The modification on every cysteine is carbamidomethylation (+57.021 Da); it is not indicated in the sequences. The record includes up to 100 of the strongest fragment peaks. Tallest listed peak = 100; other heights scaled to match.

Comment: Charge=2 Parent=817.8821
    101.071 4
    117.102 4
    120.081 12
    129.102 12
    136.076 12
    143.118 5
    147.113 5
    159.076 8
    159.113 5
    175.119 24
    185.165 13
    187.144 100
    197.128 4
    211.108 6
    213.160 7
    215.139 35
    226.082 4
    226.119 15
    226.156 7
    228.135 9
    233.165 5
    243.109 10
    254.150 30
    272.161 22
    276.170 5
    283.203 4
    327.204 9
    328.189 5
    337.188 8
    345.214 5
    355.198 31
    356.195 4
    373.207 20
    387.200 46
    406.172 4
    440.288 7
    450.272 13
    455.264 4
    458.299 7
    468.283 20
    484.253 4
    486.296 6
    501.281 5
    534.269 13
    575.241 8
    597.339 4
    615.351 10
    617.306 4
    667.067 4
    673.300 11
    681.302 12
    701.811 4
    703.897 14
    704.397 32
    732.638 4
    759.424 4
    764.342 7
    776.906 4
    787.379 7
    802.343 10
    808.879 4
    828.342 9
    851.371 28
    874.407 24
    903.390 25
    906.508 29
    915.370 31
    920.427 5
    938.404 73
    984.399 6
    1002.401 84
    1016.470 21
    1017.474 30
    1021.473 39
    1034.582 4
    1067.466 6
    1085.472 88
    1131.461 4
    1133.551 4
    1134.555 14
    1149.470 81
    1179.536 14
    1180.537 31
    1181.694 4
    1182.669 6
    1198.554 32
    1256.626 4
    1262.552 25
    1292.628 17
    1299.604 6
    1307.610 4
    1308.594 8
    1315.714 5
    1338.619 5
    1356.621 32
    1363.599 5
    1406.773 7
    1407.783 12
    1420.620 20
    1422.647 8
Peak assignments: 187.144 is a2 | 1085.472 is y9-CH4SO | 1002.401 is y8 | 1149.470 is y9 | 938.404 is y8-CH4SO | 387.200 is y3 | 215.139 is b2 | 1356.621 is y12-CH4SO | 1198.554 is y10-CH4SO | 355.198 is b4-H2O | 915.370 is y7 | 254.150 is b3-H2O | 851.371 is y7-CH4SO | 1262.552 is y10 | 175.119 is y1 | 272.161 is b3 | 468.283 is b5-H2O | 1420.620 is y12 | 373.207 is b4 | 534.269 is y4 | 681.302 is y5 | 120.081 is Imm-F | 673.300 is y11-H2O²⁺ | 615.351 is b6-H2O | 828.342 is y6 | 575.241 is y9²⁺ | 159.076 is int. GT | 458.299 is a5 | 764.342 is y6-CH4SO | 1299.604 is y11-CH4SO | 486.296 is b5 | 984.399 is y8-H2O | 1363.599 is y11 | 345.214 is a4 | 808.879 is p-H2O²⁺ | 1131.461 is y9-H2O | 701.811 is y12-H2O²⁺ | 197.128 is b2-H2O | 617.306 is y5-CH4SO
Ranked matches:
1. TLGTLFSSM[Oxidation]M[Oxidation]FPDR, probability 99%
Chemical formula: C71H111N17O23S2 | Calculated mass: 1633.7480 Da | Matched intensity: 62% | Backbone bonds with an ion: 11 of 13 | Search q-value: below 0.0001 | Organism: Pisum sativum

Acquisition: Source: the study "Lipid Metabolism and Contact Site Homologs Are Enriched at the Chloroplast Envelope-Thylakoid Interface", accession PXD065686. The sample material stems from Lathyrus oleraceus. The proteins were cleaved with trypsin. Instrument for these spectra: Orbitrap Eclipse.